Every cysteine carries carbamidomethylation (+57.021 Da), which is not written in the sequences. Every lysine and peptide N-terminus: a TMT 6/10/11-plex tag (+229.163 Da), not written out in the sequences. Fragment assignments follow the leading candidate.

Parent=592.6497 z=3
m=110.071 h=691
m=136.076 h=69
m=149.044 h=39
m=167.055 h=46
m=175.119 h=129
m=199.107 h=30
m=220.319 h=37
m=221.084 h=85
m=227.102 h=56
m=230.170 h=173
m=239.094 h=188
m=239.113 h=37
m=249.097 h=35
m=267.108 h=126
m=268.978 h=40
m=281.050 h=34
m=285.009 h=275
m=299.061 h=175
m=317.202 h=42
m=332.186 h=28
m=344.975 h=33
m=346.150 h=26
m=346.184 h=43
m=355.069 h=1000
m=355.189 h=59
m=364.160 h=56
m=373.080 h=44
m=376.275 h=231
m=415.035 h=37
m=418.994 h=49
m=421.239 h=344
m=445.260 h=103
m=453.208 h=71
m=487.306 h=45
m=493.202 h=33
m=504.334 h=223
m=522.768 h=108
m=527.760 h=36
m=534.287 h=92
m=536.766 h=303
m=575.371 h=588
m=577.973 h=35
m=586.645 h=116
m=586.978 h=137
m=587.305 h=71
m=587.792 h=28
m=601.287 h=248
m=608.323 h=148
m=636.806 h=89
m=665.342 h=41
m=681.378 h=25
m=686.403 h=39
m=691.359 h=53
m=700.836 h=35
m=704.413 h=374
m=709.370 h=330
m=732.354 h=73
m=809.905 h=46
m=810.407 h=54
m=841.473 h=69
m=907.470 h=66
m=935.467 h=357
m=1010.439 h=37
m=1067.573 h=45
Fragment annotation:
ion	m/z
y1 +K	376.275
y2 +Q	504.334
y3 +A	575.371
y4 +E	704.413
y5 +H	841.473
y5^2	421.239
y7 +PE	1067.573
y7^2	534.287
b1 +S	317.202
b2 +Q	445.260
b3 +Y	608.323
b4 +T	709.370
b6 +PE	935.467
b7^2 +H	536.766
b8^2 +E	601.287
b9^2 +A	636.806
b10^2 +Q	700.836
y2-17	487.306
y4-18	686.403
b4-18	691.359
b7-18^2	527.760
a4	681.378
a6	907.470
precursor-18^3	586.645
precursor-17^3	586.978
TP internal	199.107
PE internal	227.102
EH-28 internal	239.113
EH-18 internal	249.097
EH internal	267.108
PEH-18 internal	346.150
PEH internal	364.160
PEHE internal	493.202
immonium H	110.071
immonium Y	136.076
whole tag	230.170
Candidate sequences:
#1 SQYTPEHEAQK (confidence 0.99)
Chemical formula: C72[13C]8H124N18[15N]2O25 | Monoisotopic mass: 1774.9256 Da | Precursor error: +1.0 ppm | Bonds covered: 9 of 10 | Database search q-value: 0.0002 | Protein: Uncharacterized protein (DQK91_19615, A0A6P1ZCB0) | Protein's organism: Oceanidesulfovibrio marinus | Neutral mass: 1774.927 Da

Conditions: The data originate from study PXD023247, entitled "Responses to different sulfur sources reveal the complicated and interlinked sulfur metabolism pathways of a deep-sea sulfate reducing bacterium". Taxon: Oceanidesulfovibrio marinus. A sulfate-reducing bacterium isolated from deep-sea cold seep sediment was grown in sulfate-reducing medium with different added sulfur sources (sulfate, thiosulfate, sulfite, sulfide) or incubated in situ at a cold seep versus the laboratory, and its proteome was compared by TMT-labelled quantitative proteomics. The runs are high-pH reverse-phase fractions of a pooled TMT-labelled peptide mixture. The sample: run type: fraction series; strain: CS1; material: cells. The proteins underwent trypsin digestion. Acquisition details: instrument Q Exactive Plus, fragmentation HCD.